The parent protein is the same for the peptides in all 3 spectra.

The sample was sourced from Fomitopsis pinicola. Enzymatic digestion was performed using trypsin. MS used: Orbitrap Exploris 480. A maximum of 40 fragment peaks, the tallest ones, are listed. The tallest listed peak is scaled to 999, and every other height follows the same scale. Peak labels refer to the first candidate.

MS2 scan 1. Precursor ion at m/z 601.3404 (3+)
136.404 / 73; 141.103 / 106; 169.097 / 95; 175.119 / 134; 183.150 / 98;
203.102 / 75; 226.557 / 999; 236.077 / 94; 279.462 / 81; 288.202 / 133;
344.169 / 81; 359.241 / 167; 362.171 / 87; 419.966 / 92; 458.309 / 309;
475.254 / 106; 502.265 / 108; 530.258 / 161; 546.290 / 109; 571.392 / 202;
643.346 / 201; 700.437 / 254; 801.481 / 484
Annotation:
y_1 +R	175.119
y_2 +I	288.202
y_3 +A	359.241
y_4 +V	458.309
y_5 +L	571.392
y_6 +E	700.437
y_7 +T	801.481
b_2 +PA	169.097
b_5 +PTY	530.258
b_6 +I	643.346
a_2	141.103
a_5	502.265
int(PTY)	362.171
int(PTYI)	475.254
int(PTYIA)	546.290
Candidate: PAPTYIASSLTELVAIR
Certainty: 0.99

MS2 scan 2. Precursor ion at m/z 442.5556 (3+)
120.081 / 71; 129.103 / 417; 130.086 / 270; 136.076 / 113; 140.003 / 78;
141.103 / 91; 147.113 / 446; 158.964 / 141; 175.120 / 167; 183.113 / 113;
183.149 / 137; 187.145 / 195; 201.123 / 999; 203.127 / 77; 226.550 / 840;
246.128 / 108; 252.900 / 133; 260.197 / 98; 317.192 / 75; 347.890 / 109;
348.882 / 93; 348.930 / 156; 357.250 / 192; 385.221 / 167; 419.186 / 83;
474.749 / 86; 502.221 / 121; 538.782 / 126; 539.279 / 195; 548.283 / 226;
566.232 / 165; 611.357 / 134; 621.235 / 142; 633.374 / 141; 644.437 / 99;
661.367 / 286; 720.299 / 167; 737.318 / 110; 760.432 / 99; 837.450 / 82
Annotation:
y_1 +R	175.120
y_3 +ED	419.186
y_4 +M[+15.9949]	566.232
b_3 +IRD	385.221
b_4 +Y	548.283
b_5 +L	661.367
b_6 +V	760.432
a_5	633.374
imm(Y)	136.076
Candidate: IRDYLVM[+15.9949]EDR
Certainty: 0.99

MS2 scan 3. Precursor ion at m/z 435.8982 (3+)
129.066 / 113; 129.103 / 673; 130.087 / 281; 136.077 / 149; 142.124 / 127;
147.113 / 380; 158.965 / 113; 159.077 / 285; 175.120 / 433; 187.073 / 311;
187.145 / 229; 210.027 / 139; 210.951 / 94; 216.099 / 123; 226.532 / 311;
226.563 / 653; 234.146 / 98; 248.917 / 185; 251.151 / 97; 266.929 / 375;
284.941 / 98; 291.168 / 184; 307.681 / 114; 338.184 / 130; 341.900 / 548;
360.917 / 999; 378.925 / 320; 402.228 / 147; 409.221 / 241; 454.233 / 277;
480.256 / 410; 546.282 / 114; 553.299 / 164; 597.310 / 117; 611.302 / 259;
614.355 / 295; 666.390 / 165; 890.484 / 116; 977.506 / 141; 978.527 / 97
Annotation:
y_1 +K	147.113
y_2 +S	234.146
y_3 +G	291.168
y_4 +Y	454.233
y_5 +V	553.299
y_6 +L	666.390
y_7(2+) +H	402.228
y_8 +S	890.484
y_9 +S	977.506
y_10(2+) +N	546.282
y_1-H2O	129.103
y_1-NH3	130.087
y_9-H2O(2+)	480.256
a_2	187.145
int(SHL)	338.184
imm(Y)	136.077
Candidate: ITNSSHLVYGSK
Certainty: 0.99

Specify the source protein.
Carrier domain-containing protein (FOMPIDRAFT_142780, S8E041, Fomitopsis schrenkii).

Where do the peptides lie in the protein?
PAPTYIASSLTELVAIR (2-18), ITNSSHLVYGSK (120-131), IRDYLVMEDR (357-366).

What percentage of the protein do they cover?
39 of the 1040 residues, or 4%.